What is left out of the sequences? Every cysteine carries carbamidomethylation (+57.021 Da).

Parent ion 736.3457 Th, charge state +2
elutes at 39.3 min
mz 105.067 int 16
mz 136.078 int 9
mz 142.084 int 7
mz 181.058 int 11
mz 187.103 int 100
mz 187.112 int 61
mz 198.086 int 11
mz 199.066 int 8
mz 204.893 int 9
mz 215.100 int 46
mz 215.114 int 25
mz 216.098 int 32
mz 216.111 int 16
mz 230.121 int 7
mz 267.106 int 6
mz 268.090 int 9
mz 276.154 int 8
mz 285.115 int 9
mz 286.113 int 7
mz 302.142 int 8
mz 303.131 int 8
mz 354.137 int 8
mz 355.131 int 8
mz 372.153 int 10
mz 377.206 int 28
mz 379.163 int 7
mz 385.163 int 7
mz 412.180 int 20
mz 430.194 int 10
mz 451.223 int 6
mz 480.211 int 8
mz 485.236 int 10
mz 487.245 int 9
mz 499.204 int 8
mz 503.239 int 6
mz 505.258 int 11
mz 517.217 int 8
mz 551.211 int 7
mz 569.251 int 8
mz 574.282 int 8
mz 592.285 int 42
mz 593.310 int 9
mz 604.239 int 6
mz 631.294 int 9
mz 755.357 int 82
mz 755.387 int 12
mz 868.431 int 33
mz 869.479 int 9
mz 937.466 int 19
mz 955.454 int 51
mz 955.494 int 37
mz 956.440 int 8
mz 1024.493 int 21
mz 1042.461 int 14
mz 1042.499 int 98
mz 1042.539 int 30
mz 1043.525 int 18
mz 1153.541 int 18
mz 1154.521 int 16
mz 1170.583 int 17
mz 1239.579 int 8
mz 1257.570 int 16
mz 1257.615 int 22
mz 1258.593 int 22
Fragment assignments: immonium Y at 136.078, a2 at 187.103, internal SQ-H2O at 198.086, b2 at 215.100, internal SQ at 216.098, y2 at 276.154, y3 at 377.206, b4-H2O at 412.180, b4 at 430.194, y4-H2O at 487.245, b5-H2O at 499.204, y4 at 505.258, b5 at 517.217, y5-H2O at 574.282, y5 at 592.285, y6 at 755.357, y7 at 868.431, y8-H2O at 937.466, y8 at 955.454, y9-H2O at 1024.493, y9 at 1042.499, y10-NH3 at 1153.541, y10 at 1170.583, y11-H2O at 1239.579, y11 at 1257.615
Possible peptides:
1. DVSQSSIYSQTEK (confidence 99%)
Calculated monoisotopic mass: 1470.6838 Da; Precursor error: -4.7 ppm; Cleavages seen: 10 of 12; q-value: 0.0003; Precursor neutral mass: 1470.677 Da; Order not fixed by the main ion series: D1-V2, E12-K13

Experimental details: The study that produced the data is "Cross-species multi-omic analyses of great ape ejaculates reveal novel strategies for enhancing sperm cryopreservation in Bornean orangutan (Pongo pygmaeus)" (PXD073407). The study's record names Pan troglodytes and Pongo pygmaeus. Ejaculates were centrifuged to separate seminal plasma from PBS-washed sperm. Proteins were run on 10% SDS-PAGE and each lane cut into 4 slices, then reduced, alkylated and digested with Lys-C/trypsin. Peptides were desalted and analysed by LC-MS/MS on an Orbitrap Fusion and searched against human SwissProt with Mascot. Sample conditions: material: sperm cells. Peptides were produced with trypsin as the protease. The mass spectrometer was Orbitrap Fusion.